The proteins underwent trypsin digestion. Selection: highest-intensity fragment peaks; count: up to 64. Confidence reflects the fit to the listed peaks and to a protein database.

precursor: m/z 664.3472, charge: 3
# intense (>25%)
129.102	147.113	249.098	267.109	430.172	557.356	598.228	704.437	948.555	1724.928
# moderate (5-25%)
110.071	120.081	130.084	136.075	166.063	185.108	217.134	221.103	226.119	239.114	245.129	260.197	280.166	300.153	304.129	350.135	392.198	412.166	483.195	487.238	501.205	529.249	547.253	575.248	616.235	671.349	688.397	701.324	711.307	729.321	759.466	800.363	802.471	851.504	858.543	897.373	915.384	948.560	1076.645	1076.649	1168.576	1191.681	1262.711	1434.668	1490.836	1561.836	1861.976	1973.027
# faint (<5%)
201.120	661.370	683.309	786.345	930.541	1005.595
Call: EHYADLADKPFFPSLLK (very strong, 99%)
Molecular formula: C95H139N21O26; Monoisotopic mass: 1990.0200 Da; Explained intensity: 76%; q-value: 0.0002; Precursor neutral mass: 1990.020 Da
Ion assignments:
y8 948.56
y1-H2O 129.10
b2 267.11
b2-H2O 249.10
b5-H2O 598.23
y6 704.44
y15 1724.93
y1 147.11
b3 430.17
y7 851.50
imm Y 136.08
b6 729.32
b5 616.24
int. PF 245.13
b3-H2O 412.17
y1-NH3 130.08
int. PF-CO 217.13
int. YAD 350.14
b7 800.36
y2 260.20
imm H 110.07
b8 915.38
b8-H2O 897.37
b6-H2O 711.31
y11 1262.71
imm F 120.08
int. PFF 392.20
y10 1191.68
y12(2+) 688.40
y9 1076.65
int. ADL 300.15
y16 1861.98
b4-H2O 483.20
a2 239.11
y13 1490.84
a6 701.32
b4 501.21
b12 1434.67
y8-H2O 930.54